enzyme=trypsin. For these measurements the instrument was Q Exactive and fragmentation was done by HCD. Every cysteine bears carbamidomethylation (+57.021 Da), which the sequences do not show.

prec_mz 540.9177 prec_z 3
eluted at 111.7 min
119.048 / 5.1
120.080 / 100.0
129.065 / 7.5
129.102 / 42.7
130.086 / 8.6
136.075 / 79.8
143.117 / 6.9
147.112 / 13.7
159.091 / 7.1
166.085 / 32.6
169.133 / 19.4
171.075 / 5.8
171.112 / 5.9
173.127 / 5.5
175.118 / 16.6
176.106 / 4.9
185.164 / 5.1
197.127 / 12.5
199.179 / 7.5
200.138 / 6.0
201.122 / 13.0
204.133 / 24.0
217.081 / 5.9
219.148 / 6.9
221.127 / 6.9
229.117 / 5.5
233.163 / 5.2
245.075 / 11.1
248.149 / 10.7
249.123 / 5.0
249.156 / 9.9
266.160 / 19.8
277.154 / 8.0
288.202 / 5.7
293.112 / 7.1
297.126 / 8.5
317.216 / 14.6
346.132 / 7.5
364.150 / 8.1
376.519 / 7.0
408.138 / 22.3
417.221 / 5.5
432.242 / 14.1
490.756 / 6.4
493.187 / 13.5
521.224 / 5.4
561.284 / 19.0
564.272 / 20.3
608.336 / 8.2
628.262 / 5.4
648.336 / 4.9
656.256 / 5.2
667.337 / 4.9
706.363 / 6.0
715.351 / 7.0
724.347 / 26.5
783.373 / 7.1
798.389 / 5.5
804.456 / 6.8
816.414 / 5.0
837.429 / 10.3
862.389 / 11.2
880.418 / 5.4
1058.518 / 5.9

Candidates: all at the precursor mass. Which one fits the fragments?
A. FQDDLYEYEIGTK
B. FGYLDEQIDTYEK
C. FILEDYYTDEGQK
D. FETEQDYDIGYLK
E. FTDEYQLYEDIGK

Answer: E

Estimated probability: 99%
Peaks accounted for: 120.08 Imm-F | 129.10 y1-H2O+ | 130.09 y1-NH3+ | 136.08 Imm-Y | 143.12 int IG-CO | 147.11 y1+ | 171.11 int IG | 201.12 int DI-CO | 204.13 y2+ | 217.08 int TD | 221.13 a2+ | 229.12 int DI | 245.08 int DE | 249.12 b2+ | 249.16 int LY-CO | 277.15 int LY | 293.11 int EY | 317.22 y3+ | 364.15 b3+ | 408.14 int DEY | 432.24 y4+ | 493.19 b4+ | 521.22 int LYED | 561.28 y5+ | 628.26 a5+ | 656.26 b5+ | 724.35 y6+ | 837.43 y7+